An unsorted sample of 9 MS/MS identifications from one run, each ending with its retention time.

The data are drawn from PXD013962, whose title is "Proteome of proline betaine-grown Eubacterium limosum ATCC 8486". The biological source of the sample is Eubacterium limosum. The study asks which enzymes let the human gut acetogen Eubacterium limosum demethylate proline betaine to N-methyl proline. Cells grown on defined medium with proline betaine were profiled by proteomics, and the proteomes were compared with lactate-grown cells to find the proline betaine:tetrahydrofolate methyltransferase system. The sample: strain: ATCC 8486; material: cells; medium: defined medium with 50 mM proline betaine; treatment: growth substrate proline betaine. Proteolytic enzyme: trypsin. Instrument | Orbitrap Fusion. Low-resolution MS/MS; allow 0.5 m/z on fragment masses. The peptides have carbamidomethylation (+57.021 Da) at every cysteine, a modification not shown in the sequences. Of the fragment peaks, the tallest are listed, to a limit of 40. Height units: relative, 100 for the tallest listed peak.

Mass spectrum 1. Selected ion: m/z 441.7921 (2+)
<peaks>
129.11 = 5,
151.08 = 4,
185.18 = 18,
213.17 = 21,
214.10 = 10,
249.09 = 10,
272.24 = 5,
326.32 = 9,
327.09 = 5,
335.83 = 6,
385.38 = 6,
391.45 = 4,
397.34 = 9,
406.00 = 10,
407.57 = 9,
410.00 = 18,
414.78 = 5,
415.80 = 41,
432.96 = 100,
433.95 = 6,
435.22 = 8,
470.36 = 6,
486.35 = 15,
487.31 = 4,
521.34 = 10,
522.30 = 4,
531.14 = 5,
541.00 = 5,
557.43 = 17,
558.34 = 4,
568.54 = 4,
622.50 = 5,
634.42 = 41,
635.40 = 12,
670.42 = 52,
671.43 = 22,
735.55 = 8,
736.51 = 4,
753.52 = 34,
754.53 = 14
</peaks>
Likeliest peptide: VILATIPR
Confidence: 99%
Fragment assignments: 185.18 is a2, 213.17 is b2, 272.24 is y2, 326.32 is b3, 335.83 is y6++, 385.38 is y3, 397.34 is b4, 432.96 is precursor-H2O++, 470.36 is a5, 486.35 is y4, 487.31 is y4 13C, 557.43 is y5, 558.34 is y5 13C, 670.42 is y6, 671.43 is y6 13C
tR = 25.7 min

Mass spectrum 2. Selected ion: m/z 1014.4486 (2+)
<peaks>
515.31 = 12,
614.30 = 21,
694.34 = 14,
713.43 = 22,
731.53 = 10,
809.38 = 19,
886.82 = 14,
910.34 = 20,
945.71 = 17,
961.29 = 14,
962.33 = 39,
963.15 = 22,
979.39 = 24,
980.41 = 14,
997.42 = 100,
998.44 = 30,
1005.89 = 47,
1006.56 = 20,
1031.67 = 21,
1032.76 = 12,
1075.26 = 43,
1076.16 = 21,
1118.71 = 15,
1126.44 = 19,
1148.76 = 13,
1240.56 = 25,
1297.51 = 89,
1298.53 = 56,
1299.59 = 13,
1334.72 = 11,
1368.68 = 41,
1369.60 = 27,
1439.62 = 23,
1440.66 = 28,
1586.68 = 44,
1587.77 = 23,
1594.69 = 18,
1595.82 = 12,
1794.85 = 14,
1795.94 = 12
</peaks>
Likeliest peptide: GVVSVFAAGNESTDCDNASK
Confidence: 99%
Fragment assignments: 694.34 is y6, 713.43 is b8-H2O, 731.53 is b8, 809.38 is y7, 886.82 is y17++, 910.34 is y8, 979.39 is y9-H2O, 997.42 is y9, 998.44 is y9 13C, 1005.89 is precursor-H2O++, 1031.67 is b11, 1032.76 is b11 13C, 1118.71 is b12, 1126.44 is y10, 1240.56 is y11, 1297.51 is y12, 1298.53 is y12 13C, 1334.72 is b14, 1368.68 is y13, 1369.60 is y13 13C, 1439.62 is y14, 1586.68 is y15, 1587.77 is y15 13C, 1794.85 is b18, 1795.94 is b18 13C
tR = 26.1 min

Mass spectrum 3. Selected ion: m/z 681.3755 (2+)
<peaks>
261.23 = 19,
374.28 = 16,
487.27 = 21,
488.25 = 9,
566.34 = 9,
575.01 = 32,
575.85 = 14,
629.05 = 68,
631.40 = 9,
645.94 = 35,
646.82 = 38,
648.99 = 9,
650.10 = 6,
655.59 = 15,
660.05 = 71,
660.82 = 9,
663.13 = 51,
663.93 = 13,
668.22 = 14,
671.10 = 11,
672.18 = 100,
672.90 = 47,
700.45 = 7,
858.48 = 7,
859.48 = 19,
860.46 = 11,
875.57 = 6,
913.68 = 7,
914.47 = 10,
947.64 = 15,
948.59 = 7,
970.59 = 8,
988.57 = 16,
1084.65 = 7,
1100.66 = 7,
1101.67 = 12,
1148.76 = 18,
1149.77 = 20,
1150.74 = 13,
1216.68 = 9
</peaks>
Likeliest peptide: VLTTSCNVLLNK
Confidence: 99%
Fragment assignments: 261.23 is y2, 374.28 is y3, 487.27 is y4, 488.25 is y4 13C, 566.34 is y10-H2O++, 672.18 is precursor-H2O++, 700.45 is y6, 858.48 is b8-NH3, 875.57 is b8, 947.64 is y8, 948.59 is y8 13C, 970.59 is b9-H2O, 988.57 is b9, 1084.65 is b10-NH3, 1101.67 is b10, 1149.77 is y10, 1150.74 is y10 13C
tR = 24.9 min

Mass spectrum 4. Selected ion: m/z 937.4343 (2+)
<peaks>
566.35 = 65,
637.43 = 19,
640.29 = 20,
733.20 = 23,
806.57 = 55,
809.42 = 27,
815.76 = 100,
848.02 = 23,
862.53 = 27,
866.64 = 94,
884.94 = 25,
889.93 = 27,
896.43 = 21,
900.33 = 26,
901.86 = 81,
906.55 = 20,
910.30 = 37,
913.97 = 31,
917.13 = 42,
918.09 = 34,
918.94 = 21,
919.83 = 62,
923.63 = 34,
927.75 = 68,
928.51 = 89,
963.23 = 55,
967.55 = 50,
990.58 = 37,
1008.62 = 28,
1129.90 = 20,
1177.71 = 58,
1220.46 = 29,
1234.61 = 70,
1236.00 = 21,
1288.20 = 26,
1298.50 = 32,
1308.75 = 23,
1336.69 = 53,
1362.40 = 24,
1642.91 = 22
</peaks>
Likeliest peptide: MIFM[Oxidation]TGPLTGTAASCSGR
Confidence: 85%
Other contenders: M[Oxidation]IFMTGPLTGTAASCSGR (prob. 15%)
Fragment assignments (best match): 566.35 is y5, 637.43 is y6, 640.29 is b5, 809.42 is y8, 815.76 is y16++, 866.64 is y9, 928.51 is precursor-H2O++, 967.55 is y10, 990.58 is b9-H2O, 1008.62 is b9, 1177.71 is y12, 1234.61 is y13, 1308.75 is b13, 1642.91 is b16
tR = 28.8 min

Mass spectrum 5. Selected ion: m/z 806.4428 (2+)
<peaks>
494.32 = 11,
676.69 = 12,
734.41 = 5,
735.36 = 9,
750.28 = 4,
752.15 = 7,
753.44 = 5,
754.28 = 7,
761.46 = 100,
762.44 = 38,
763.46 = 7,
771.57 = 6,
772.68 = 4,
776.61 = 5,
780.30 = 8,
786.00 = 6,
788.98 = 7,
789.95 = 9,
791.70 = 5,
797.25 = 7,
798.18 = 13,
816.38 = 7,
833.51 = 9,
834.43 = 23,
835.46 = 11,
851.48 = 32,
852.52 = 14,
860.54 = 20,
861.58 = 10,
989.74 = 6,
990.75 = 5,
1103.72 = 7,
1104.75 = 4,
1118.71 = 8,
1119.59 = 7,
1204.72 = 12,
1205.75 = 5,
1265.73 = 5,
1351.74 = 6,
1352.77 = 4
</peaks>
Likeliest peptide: IFFTNEVPGLFLSK
Confidence: 99%
Fragment assignments: 494.32 is y4, 676.69 is y12++, 734.41 is b6-H2O, 735.36 is b6-NH3, 761.46 is y7, 762.44 is y7 13C, 833.51 is b7-H2O, 834.43 is b7-NH3, 835.46 is b7-NH3 13C, 851.48 is b7, 852.52 is b7 13C, 860.54 is y8, 861.58 is y8 13C, 989.74 is y9, 1103.72 is y10, 1104.75 is y10 13C, 1118.71 is b10, 1119.59 is b10 13C, 1204.72 is y11, 1205.75 is y11 13C, 1265.73 is b11, 1351.74 is y12, 1352.77 is y12 13C
tR = 37.3 min

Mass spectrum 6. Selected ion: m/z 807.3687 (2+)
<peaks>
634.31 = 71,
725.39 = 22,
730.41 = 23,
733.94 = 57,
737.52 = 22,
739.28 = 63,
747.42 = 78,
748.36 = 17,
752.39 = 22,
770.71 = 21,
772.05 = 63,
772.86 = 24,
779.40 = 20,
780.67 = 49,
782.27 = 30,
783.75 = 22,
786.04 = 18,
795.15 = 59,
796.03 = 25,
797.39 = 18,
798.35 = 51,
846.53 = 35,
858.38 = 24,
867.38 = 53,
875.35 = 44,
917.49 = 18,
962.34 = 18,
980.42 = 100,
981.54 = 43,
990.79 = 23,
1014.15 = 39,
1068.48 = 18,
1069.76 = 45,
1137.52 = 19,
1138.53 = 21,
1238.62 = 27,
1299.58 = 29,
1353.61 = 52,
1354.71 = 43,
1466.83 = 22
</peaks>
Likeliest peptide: NLSDGFIQDFTDLE
Confidence: 99%
Fragment assignments: 634.31 is b6, 730.41 is b7-NH3, 739.28 is y6, 747.42 is b7, 748.36 is b7 13C, 798.35 is precursor-H2O++, 858.38 is b8-NH3, 867.38 is y7, 875.35 is b8, 980.42 is y8, 981.54 is y8 13C, 1137.52 is b10, 1238.62 is b11, 1299.58 is y11, 1353.61 is b12, 1354.71 is b12 13C, 1466.83 is b13
tR = 40.6 min

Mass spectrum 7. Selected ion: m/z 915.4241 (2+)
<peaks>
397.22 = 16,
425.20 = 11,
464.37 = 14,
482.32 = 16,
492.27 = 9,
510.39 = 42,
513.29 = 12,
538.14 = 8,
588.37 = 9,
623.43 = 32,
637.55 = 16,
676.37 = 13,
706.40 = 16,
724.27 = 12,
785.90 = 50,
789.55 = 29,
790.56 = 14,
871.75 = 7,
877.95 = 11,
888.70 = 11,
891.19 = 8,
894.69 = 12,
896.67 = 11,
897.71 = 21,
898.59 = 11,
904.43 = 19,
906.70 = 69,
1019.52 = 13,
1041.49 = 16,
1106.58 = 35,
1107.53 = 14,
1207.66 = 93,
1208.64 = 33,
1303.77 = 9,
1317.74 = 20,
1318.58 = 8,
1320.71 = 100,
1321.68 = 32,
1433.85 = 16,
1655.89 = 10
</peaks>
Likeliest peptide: SGDHIITSDDLYGGSHR
Confidence: 99%
Fragment assignments: 397.22 is b4, 482.32 is a5, 492.27 is b5-H2O, 510.39 is b5 or y9++, 513.29 is y5, 623.43 is b6, 676.37 is y6, 706.40 is b7-H2O, 785.90 is y14++, 789.55 is y7, 790.56 is y7 13C, 871.75 is y16++, 904.43 is y8, 906.70 is precursor-H2O++, 1019.52 is y9, 1041.49 is b10, 1106.58 is y10, 1107.53 is y10 13C, 1207.66 is y11, 1208.64 is y11 13C, 1303.77 is y12-NH3, 1317.74 is b12, 1318.58 is b12 13C, 1320.71 is y12, 1321.68 is y12 13C, 1433.85 is y13, 1655.89 is b16
tR = 22.2 min

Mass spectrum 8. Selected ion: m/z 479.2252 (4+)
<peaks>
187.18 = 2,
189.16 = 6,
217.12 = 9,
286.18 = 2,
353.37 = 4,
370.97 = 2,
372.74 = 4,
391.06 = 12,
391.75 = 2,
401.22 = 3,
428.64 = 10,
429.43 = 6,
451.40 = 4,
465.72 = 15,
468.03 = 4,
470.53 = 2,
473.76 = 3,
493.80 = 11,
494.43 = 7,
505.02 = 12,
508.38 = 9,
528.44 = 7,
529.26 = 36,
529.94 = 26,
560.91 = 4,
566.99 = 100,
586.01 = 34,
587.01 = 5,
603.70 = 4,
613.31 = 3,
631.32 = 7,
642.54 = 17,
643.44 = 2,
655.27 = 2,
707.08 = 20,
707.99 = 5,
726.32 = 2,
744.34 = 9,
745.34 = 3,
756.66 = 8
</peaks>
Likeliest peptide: SEDAVEIIAMDHSFHGR
Confidence: 99%
Fragment assignments: 189.16 is a2, 217.12 is b2, 391.06 is y10+++, 428.64 is y11+++ or y7++, 493.80 is y8++, 505.02 is y13+++, 529.26 is y9++, 566.99 is y15+++, 586.01 is y10++, 613.31 is b6-H2O, 631.32 is b6, 642.54 is y11++, 707.08 is y12++, 726.32 is b7-H2O, 744.34 is b7, 745.34 is b7 13C, 756.66 is y13++
tR = 27.4 min

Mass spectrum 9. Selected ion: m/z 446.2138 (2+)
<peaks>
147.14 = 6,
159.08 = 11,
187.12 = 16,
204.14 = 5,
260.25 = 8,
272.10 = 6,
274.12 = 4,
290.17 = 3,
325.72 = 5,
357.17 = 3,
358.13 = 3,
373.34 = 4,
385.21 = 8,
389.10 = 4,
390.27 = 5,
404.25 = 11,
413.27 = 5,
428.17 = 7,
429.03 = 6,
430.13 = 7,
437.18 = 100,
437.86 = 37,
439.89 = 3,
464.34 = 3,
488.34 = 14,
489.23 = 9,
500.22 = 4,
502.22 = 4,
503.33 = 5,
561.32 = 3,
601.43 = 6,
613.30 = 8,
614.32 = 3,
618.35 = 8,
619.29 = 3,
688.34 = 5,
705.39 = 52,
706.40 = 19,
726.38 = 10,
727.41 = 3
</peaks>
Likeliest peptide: DASDLWGK
Confidence: 99%
Fragment assignments: 147.14 is y1, 187.12 is b2, 204.14 is y2, 274.12 is b3, 389.10 is b4, 390.27 is y3, 437.18 is precursor-H2O++, 502.22 is b5, 503.33 is y4, 618.35 is y5, 619.29 is y5 13C, 705.39 is y6, 706.40 is y6 13C
tR = 24.4 min